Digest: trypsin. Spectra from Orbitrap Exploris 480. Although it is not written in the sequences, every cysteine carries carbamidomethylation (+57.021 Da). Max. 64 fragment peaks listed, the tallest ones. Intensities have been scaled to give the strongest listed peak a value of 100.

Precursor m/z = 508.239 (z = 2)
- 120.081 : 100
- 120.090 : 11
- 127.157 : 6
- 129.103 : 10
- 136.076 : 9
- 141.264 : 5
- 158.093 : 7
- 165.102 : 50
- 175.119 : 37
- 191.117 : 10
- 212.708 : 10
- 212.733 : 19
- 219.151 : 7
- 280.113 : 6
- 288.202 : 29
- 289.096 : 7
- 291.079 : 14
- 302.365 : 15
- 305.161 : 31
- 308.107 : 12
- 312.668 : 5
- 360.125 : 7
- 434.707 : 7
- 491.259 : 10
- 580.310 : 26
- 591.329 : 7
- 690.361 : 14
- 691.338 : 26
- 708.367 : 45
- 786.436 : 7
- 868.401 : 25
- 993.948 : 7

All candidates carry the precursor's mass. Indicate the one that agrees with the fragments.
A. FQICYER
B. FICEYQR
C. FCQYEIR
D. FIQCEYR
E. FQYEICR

Selected: C, FCQYEIR. A count of matched b and y ions gives 3 for A, 3 for B, 7 for C, 3 for D and 3 for E.

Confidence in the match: high
Ions assigned:
imm. F 120.081
imm. Y 136.076
y1-NH3 158.093
y1 175.119
a2 280.113
y2 288.202
internal CQ 289.096
b2 308.107
y6 2+ 434.707
y4 580.310
y5-H2O 690.361
y5-NH3 691.338
y5 708.367
y6 868.401